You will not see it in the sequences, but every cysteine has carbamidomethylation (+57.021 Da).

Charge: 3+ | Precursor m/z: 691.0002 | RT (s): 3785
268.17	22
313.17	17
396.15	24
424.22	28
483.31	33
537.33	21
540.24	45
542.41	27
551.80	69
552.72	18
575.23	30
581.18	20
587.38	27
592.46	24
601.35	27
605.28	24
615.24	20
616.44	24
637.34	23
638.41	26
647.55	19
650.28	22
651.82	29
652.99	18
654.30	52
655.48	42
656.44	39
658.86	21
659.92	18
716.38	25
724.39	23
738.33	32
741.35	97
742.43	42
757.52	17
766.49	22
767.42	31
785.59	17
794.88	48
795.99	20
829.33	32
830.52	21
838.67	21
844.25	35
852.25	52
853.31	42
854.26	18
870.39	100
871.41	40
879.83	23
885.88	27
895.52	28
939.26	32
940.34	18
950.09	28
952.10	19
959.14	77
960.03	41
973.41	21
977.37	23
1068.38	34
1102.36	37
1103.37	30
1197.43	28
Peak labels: y3 at 396.15, y4 at 483.31, y5 at 540.24, b11++ at 551.80, b12-H2O++ at 592.46, b12++ at 601.35, y11-H2O++ at 605.28, b6 at 615.24, y12++ at 650.28, y6 at 654.30, b7 at 716.38, y7 at 741.35, y7 13C at 742.43, b15-H2O++ at 757.52, b15++ at 766.49, b16++ at 794.88, b17-H2O++ at 829.33, b9 at 844.25, y8 at 870.39, y8 13C at 871.41, b18-H2O++ at 885.88, y18++ at 939.26, b19-H2O++ at 950.09, b19++ at 959.14, b10 at 973.41, b11 at 1102.36, b11 13C at 1103.37
Peptide call: GHAYSVTGAEEVESNGSLQK[Label:13C(6)15N(2)]
Confidence: confident
Mods: a heavy SILAC label on K20 | Calculated monoisotopic mass: 2069.9745 Da | Precursor error: +2.0 ppm | Explained intensity: 52% | Backbone bonds with an ion: 14 of 19 | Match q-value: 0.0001 | Taxon: Homo sapiens | Observed mass: 2069.979 Da

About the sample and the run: The sample was taken from Homo sapiens. Protease for the digest: trypsin. Recorded with CID fragmentation (instrument: LTQ Orbitrap Velos). MS2 resolution: low (0.5 m/z tolerance).